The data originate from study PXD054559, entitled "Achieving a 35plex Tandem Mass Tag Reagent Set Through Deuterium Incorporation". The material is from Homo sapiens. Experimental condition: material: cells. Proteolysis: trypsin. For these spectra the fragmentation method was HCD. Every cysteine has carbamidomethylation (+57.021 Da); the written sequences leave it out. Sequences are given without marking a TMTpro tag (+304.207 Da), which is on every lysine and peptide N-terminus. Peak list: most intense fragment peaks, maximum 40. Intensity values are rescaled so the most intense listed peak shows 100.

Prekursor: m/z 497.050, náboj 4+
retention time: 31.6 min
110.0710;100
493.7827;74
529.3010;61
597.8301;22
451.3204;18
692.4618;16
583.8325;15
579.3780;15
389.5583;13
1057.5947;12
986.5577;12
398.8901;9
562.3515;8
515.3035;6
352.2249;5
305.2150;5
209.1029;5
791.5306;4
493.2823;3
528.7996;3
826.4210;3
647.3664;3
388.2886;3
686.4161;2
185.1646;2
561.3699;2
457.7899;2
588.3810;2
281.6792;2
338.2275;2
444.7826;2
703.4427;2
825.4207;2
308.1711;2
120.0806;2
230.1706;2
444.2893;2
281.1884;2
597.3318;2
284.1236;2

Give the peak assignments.
451.3204 is y1, 579.3780 is y2, 692.4618 is y3, 791.5306 is y4, 703.4427 is b3, 352.2249 is b3(2+), 986.5577 is b6, 493.7827 is b6(2+), 1057.5947 is b7, 529.3010 is b7(2+), 597.8301 is b8(2+), 398.8901 is b8(3+), 647.3664 is b9(2+), 561.3699 is y2-H2O, 562.3515 is y2-NH3, 281.6792 is y2-NH3(2+), 686.4161 is b3-NH3, 209.1029 is internal AH, 284.1236 is internal PAD, 308.1711 is internal AHV, 110.0710 is immonium H, 305.2150 is whole tag

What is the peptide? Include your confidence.
RIEPADAHVLQK
P(correct): 99%